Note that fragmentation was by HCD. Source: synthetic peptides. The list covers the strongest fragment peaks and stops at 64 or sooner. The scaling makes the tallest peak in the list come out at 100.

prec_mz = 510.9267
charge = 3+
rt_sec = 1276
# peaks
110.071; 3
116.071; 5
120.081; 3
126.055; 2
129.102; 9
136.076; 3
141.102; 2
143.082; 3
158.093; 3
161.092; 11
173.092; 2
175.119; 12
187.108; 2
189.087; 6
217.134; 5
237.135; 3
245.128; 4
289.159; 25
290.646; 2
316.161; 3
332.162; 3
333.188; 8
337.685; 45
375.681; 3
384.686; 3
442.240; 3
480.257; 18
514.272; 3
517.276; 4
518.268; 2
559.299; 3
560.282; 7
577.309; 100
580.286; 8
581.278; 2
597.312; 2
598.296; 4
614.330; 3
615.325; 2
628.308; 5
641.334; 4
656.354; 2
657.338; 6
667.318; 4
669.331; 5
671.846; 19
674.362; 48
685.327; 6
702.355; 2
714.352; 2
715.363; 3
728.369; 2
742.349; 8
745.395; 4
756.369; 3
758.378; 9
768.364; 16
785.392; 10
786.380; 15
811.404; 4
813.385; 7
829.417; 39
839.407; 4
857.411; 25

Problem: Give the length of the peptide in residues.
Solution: 15 residues long.

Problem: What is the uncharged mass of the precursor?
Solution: Neutral mass: 1529.758 Da; formula: (m/z − 1.00728) × 3.

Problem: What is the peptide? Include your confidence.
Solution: TSPRGEGTAPPFSAR (confidence 99%)

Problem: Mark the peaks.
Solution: 175.119 -> y1 | 333.188 -> y3 | 480.257 -> y4 | 577.309 -> y5 | 289.159 -> y5^2 | 674.362 -> y6 | 337.685 -> y6^2 | 745.395 -> y7 | 671.846 -> y13^2 | 715.363 -> y14^2 | 189.087 -> b2 | 442.240 -> b4 | 628.308 -> b6 | 685.327 -> b7 | 786.380 -> b8 | 857.411 -> b9 | 158.093 -> y1-NH3 | 316.161 -> y3-NH3 | 559.299 -> y5-H2O | 560.282 -> y5-NH3 | 656.354 -> y6-H2O | 657.338 -> y6-NH3 | 728.369 -> y7-NH3 | 829.417 -> y8-NH3 | 667.318 -> b7-H2O | 768.364 -> b8-H2O | 384.686 -> b8-H2O^2 | 839.407 -> b9-H2O | 161.092 -> a2 | 758.378 -> a8 | 173.092 -> TA internal | 217.134 -> PF-CO internal | 245.128 -> PF internal | 332.162 -> PFS internal | 598.296 -> PRGEGT internal | 120.081 -> F immonium

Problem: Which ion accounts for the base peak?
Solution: mz=577.309; ion=y5; description=the last 5 residues (PFSAR), charge 1+

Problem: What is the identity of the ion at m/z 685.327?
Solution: Peak m/z 685.327 -> b7: the first 7 residues (TSPRGEG), charge 1+.